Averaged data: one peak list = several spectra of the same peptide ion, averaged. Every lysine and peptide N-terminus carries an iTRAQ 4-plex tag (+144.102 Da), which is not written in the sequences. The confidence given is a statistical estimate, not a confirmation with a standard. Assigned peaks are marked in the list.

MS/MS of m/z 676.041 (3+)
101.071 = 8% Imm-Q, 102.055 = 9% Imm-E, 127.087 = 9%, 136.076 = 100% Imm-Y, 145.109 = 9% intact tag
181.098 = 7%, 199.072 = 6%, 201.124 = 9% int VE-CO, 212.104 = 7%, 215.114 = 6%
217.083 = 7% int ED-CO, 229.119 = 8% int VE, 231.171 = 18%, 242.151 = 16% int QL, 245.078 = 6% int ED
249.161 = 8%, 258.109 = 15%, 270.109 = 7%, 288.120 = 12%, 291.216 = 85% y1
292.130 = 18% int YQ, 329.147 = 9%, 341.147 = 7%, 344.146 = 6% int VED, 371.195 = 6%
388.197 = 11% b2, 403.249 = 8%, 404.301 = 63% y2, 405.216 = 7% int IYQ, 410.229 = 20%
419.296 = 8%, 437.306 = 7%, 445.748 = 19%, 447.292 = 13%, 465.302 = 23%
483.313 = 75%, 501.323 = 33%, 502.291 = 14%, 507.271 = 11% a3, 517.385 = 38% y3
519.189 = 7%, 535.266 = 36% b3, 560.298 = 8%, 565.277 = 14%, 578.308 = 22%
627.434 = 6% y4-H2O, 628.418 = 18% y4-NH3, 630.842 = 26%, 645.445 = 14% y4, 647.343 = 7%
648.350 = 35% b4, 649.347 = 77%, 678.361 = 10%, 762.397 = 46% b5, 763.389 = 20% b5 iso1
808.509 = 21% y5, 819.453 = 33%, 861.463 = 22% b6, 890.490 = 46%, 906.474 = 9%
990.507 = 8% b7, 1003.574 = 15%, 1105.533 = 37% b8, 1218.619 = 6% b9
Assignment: NEFLNVEDIYQLIK 99%
PTMs: only the fixed ones; Theoretical neutral mass: 2025.1026 Da; Intensity explained: 53%; Stretches of unproven order: N1-E2

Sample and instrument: In terms of species, the sample is from Plasmodium falciparum. Note that fragmentation was by HCD.